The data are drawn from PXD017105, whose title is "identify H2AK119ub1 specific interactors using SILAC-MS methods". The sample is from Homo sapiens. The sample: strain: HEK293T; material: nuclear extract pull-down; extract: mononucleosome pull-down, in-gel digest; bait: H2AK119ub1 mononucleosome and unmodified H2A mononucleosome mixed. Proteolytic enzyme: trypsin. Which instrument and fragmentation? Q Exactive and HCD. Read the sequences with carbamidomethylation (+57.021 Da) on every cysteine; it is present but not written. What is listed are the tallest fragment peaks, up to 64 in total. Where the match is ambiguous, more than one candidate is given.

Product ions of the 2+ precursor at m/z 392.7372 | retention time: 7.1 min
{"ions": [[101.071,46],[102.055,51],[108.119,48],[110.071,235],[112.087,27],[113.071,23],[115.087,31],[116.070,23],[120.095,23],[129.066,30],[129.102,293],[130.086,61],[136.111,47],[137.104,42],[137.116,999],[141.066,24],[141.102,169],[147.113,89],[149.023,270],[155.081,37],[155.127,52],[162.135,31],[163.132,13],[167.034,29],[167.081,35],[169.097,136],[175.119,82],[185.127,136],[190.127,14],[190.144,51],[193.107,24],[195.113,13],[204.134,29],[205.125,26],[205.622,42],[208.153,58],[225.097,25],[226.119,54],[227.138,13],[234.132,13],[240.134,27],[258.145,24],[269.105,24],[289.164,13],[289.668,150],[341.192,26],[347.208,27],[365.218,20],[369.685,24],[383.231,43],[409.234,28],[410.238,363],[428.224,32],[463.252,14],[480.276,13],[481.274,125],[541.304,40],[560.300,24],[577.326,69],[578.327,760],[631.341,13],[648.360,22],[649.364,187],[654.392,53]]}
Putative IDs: not identified
Precursor neutral mass: 783.460 Da